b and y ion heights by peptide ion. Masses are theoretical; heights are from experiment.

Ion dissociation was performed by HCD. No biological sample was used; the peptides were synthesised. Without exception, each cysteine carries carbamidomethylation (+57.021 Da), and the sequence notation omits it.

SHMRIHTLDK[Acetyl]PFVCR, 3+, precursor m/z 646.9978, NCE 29
175.119  600 (y1)
225.098  2500 (b2)
339.673  2500 (y5^2+)
381.695  2300 (b6^2+)
424.726  400 (y6^2+)
432.219  2500 (b7^2+)
488.761  600 (b8^2+)
512.240  400 (b4)
546.274  2700 (b9^2+)
581.286  1200 (y4)
631.327  3401 (b10^2+)
678.339  10000 (y5)
762.383  1500 (b6)
792.427  400 (y12^2+)
848.445  2900 (y6)
857.948  2400 (y13^2+)
963.472  3000 (y7)
1076.556  1600 (y8)
1091.542  2000 (b9)
1177.603  700 (y9)

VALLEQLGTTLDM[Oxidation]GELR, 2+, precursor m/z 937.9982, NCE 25
171.113  526 (b2)
175.119  526 (y1)
284.197  2983 (b3)
288.203  702 (y2)
397.281  1228 (b4)
474.267  877 (y4)
526.324  1404 (b5)
621.302  1053 (y5)
654.382  2632 (b6)
675.340  351 (y12^2+)
736.329  2106 (y6)
739.861  175 (y13^2+)
767.466  3333 (b7)
796.403  1228 (y14^2+)
824.488  702 (b8)
849.413  1578 (y7)
852.945  702 (y15^2+)
925.535  526 (b9)
950.461  2280 (y8)
1051.509  2280 (y9)
1108.530  10000 (y10)
1221.614  3157 (y11)
1349.673  2106 (y12)
1478.716  1754 (y13)
1591.800  526 (y14)

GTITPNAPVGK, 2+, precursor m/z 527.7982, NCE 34
147.113  200 (y1)
159.076  700 (b2)
204.134  1500 (y2)
272.160  600 (b3)
303.203  200 (y3)
341.698  3101 (y7^2+)
373.208  1500 (b4)
392.222  800 (y8^2+)
400.255  5698 (y4)
471.293  1899 (y5)
585.336  1300 (y6)
655.341  100 (b7)
682.388  10000 (y7)
783.436  3501 (y8)
896.520  500 (y9)

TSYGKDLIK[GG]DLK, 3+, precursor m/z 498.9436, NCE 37
147.113  5698 (y1)
189.087  4299 (b2)
260.197  10000 (y2)
309.184  200 (y4^2+)
375.224  3899 (y3)
409.172  200 (b4)
537.267  200 (b5)
543.830  2000 (y8^2+)
572.340  2200 (y9^2+)
617.362  9102 (y4)
652.294  1500 (b6)
653.872  1500 (y10^2+)
697.388  900 (y11^2+)
730.446  3601 (y5)
765.378  1200 (b7)
843.530  2500 (y6)
878.462  200 (b8)
958.557  4900 (y7)
1086.652  800 (y8)
1143.673  1200 (y9)

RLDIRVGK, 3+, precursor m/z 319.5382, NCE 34
147.113  2300 (y1)
204.134  1500 (y2)
270.192  3101 (b2)
286.698  3201 (y5^2+)
303.203  600 (y3)
327.706  3601 (b5^2+)
385.219  10000 (b3)
405.751  500 (b7^2+)
459.304  1899 (y4)
498.303  1300 (b4)
572.388  400 (y5)
687.415  200 (y6)

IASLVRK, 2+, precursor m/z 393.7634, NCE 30
147.113  1700 (y1)
185.128  2500 (b2)
258.187  800 (y4^2+)
272.160  500 (b3)
301.703  2700 (y5^2+)
303.214  400 (y2)
337.221  2700 (y6^2+)
402.282  1200 (y3)
515.366  2000 (y4)
602.398  10000 (y5)
673.436  10000 (y6)

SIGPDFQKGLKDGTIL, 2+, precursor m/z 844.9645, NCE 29
132.102  139 (y1)
201.123  2778 (b2)
245.186  1666 (y2)
258.145  1389 (b3)
470.225  555 (b5)
518.282  139 (y5)
610.356  695 (y11^2+)
617.293  417 (b6)
643.841  972 (b12^2+)
646.377  1666 (y6)
667.869  139 (y12^2+)
672.351  555 (b13^2+)
716.396  2778 (y13^2+)
722.875  1389 (b14^2+)
744.906  10000 (y14^2+)
759.461  278 (y7)
779.417  2222 (b15^2+)
801.448  555 (y15^2+)
816.483  2222 (y8)
873.446  417 (b8)
930.468  417 (b9)
944.578  1805 (y9)
1043.552  1389 (b10)
1072.636  555 (y10)
1171.647  555 (b11)
1219.704  833 (y11)
1286.674  417 (b12)
1334.731  278 (y12)
1343.695  139 (b13)
1431.784  417 (y13)
1444.743  278 (b14)
1488.806  1111 (y14)

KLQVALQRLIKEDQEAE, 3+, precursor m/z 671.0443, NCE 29
148.060  7753 (y1)
219.098  7145 (y2)
242.186  3062 (b2)
348.140  817 (y3)
370.245  2040 (b3)
469.313  2857 (b4)
476.199  1224 (y4)
525.843  3266 (b9^2+)
540.350  1020 (b5)
582.385  10000 (b10^2+)
591.226  204 (y5)
646.432  1633 (b11^2+)
710.954  1429 (b12^2+)
720.268  204 (y6)
736.391  408 (y12^2+)
768.467  3470 (b13^2+)
771.910  1837 (y13^2+)
781.493  204 (b7)
821.444  2653 (y14^2+)
832.496  1633 (b14^2+)
848.363  817 (y7)
885.473  5715 (y15^2+)
897.018  2245 (b15^2+)
932.536  1224 (b16^2+)
942.015  4489 (y16^2+)
1050.678  408 (b9)
1163.762  408 (b10)

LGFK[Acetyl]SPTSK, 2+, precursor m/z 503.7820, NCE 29
147.113  3301 (y1)
171.113  2300 (b2)
234.145  1200 (y2)
318.181  1500 (b3)
345.195  900 (y6^2+)
418.729  6299 (y7^2+)
432.245  4299 (y4)
447.240  2000 (y8^2+)
488.287  700 (b4)
519.277  7002 (y5)
575.319  600 (b5)
689.383  6099 (y6)
836.451  4099 (y7)
893.473  10000 (y8)

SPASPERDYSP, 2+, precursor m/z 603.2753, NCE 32
185.092  4199 (b2)
256.129  4099 (b3)
343.161  2000 (b4)
366.166  200 (y3)
420.696  300 (b8^2+)
432.198  1400 (y7^2+)
475.714  300 (y8^2+)
502.228  100 (b9^2+)
559.759  2500 (y10^2+)
637.294  400 (y5)
766.337  500 (y6)
840.385  800 (b8)
863.389  10000 (y7)
950.421  6299 (y8)
1003.448  300 (b9)
1021.458  4800 (y9)
1118.511  100 (y10)

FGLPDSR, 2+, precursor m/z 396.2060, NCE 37
175.119  1200 (y1)
205.097  1700 (b2)
237.619  700 (y4^2+)
262.151  10000 (y2)
377.178  1000 (y3)
474.231  2600 (y4)
587.315  300 (y5)
644.336  1300 (y6)

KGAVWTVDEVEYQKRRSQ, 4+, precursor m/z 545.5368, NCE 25
147.076  417 (y1)
271.658  208 (b5^2+)
322.182  312 (b6^2+)
356.229  521 (b4)
390.210  208 (y3)
398.551  312 (y9^3+)
441.565  208 (y10^3+)
479.908  1354 (y11^3+)
483.267  521 (y7^2+)
493.751  104 (b9^2+)
512.930  938 (y12^3+)
542.309  833 (b5)
546.613  417 (y13^3+)
547.789  2291 (y8^2+)
597.323  2188 (y9^2+)
608.639  208 (y14^3+)
643.356  2708 (b6)
661.844  2084 (y10^2+)
678.357  625 (b17^3+)
684.348  104 (y17^3+)
719.358  10000 (y11^2+)
742.425  625 (b7)
768.892  1771 (y12^2+)
819.416  521 (y13^2+)
857.452  312 (b8)
986.494  312 (b9)

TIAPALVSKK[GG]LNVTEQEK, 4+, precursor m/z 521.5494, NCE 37
147.113  4600 (y1)
215.139  9199 (b2)
286.176  1400 (b3)
383.229  1000 (b4)
404.214  2300 (y3)
454.266  1300 (b5)
533.257  3101 (y4)
600.007  3101 (y15^3+)
634.304  10000 (y5)
665.870  2600 (y10^2+)
709.386  8799 (y11^2+)
733.373  4299 (y6)
758.920  7100 (y12^2+)
815.462  4800 (y13^2+)
847.416  6201 (y7)
850.981  5200 (y14^2+)
899.507  1300 (y15^2+)
960.500  4800 (y8)
1202.638  3000 (y9)
1330.733  800 (y10)
1417.765  1300 (y11)

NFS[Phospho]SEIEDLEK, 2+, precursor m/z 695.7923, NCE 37
147.113  7598 (y1)
262.119  2500 (b2)
276.155  4600 (y2)
389.239  6401 (y3)
429.117  800 (b3)
504.266  7798 (y4)
633.309  10000 (y5)
746.393  9502 (y6)
875.436  3301 (y7)
962.468  5098 (y8)